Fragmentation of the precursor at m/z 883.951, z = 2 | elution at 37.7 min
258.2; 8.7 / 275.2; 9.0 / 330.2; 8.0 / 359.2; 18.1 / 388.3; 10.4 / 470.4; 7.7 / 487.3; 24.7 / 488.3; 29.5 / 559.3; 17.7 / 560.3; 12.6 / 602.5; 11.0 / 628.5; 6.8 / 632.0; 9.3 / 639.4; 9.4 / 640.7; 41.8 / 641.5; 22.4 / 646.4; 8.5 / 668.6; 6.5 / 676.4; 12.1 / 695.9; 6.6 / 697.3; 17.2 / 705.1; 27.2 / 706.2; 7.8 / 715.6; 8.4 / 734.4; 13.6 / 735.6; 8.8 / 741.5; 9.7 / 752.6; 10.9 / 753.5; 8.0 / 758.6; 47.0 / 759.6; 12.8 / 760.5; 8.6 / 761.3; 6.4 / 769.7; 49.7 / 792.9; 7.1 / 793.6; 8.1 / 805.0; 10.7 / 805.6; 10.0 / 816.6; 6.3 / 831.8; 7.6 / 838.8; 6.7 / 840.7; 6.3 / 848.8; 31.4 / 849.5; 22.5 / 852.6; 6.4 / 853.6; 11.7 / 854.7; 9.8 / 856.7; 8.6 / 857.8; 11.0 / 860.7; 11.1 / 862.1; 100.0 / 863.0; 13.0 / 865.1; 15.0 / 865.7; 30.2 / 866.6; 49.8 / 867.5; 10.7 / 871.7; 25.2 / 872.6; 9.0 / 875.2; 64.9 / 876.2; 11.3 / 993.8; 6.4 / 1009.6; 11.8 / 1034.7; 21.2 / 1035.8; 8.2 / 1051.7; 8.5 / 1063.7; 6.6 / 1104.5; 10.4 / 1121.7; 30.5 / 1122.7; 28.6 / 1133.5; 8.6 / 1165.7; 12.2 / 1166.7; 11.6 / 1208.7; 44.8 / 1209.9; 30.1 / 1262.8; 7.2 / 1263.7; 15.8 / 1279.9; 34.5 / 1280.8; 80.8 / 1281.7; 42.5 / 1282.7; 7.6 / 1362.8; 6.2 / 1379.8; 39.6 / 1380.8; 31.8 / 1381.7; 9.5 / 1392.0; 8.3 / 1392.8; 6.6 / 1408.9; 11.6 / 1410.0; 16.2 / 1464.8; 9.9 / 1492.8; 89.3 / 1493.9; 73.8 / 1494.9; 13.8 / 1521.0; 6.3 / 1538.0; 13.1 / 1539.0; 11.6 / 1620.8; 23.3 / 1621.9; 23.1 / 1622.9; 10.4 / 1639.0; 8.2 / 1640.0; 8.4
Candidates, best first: {"[Carbamidomethyl]-TAEEASSYIRDVIQK": "fairly confident, 90%"}
Modifications: carbamidomethylation on the N-terminus
Chemical formula: C75H123N21O28
Monoisotopic mass: 1765.8846 Da
Backbone bonds with an ion: 14 of 14
Species: Bacillus subtilis
Neutral mass: 1765.887 Da
Stretches of unproven order: none
Assigned peaks:
  258.2 y2-NH3
  275.2 y2
  359.2 b3
  388.3 y3
  487.3 y4
  488.3 b4
  559.3 b5
  602.5 y5
  628.5 b6-H2O
  640.7 y11^2
  646.4 b6
  695.9 y12-H2O^2
  705.1 y12^2
  741.5 y6-NH3
  758.6 y6
  759.6 y6 M+1
  769.7 y13^2
  805.0 y14^2
  853.6 y7-H2O
  871.7 y7
  872.6 y7 M+1
  875.2 precursor-H2O^2
  1009.6 b9
  1034.7 y8
  1035.8 y8 M+1
  1121.7 y9
  1165.7 b10
  1208.7 y10
  1209.9 y10 M+1
  1263.7 b11-NH3
  1279.9 y11
  1280.8 b11
  1281.7 b11 M+1
  1362.8 b12-NH3
  1379.8 b12
  1380.8 b12 M+1
  1408.9 y12
  1492.8 b13
  1493.9 b13 M+1
  1521.0 y13-NH3
  1538.0 y13
  1539.0 y13 M+1
  1620.8 b14
  1621.9 b14 M+1

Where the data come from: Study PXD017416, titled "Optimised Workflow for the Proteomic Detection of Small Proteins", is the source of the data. The sample originates from Bacillus subtilis subsp. subtilis str. 168. Recorded for this sample: strain: 168 trp+; material: cells (intracellular proteins); extract: Lys-C digest; method: LTQ Orbitrap Elite, CID. Fragmentation: CID. Fragment tolerance: 0.5 m/z.